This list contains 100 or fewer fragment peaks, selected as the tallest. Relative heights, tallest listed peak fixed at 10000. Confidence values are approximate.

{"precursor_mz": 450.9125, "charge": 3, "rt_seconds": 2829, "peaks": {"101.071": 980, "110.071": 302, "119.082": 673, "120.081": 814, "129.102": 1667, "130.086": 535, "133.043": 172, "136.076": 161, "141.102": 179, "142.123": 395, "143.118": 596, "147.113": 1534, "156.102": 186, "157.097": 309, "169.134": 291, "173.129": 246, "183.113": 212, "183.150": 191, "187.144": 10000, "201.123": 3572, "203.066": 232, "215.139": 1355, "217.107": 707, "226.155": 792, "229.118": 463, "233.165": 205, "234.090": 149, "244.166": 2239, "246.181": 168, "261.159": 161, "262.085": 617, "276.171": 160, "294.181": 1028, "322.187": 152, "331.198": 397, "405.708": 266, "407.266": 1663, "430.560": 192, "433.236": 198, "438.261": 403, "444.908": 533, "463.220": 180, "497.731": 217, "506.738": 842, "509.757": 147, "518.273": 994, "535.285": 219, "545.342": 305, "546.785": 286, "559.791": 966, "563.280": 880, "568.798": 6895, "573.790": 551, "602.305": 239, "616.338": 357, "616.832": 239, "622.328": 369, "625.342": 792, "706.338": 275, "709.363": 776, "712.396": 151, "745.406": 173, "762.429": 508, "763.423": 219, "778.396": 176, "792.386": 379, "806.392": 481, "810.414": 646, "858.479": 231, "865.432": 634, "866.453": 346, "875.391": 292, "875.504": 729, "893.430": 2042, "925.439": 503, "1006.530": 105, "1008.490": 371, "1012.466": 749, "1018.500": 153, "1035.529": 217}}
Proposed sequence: TLTC[Carbamidomethyl]LARGFSPK [99%]
Chemical formula: C59H99N17O17S | Monoisotopic mass: 1349.7126 Da | Intensity explained: 57% | Backbone bonds with an ion: 9 of 11 | Residues the ladder does not order: A6-R7, G8-F9
Assignments: 120.081 imm. F, 129.102 y1-H2O, 130.086 y1-NH3, 133.043 imm. C(cam), 147.113 y1, 157.097 y3-H2O^2, 187.144 a2, 215.139 b2, 226.155 y2-H2O, 234.090 internal TC[Carbamidomethyl]-CO, 244.166 y2, 262.085 internal TC[Carbamidomethyl], 331.198 y3, 438.261 y8^2, 444.908 prec-H2O^3, 509.757 y9-NH3^2, 518.273 y9^2, 535.285 y5, 559.791 y10-H2O^2, 568.798 y10^2, 616.338 y11-H2O^2, 616.832 y11-NH3^2, 625.342 y11^2, 745.406 y7-NH3, 762.429 y7, 858.479 y8-NH3, 875.504 y8, 1018.500 y9-NH3, 1035.529 y9

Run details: The sample analysed here came from Homo sapiens. The sample: strain: U2OS; treatment: untreated; time: 0 h; extract: His10-SUMO-2 conjugate purification (denaturing). Peptides were fragmented with HCD.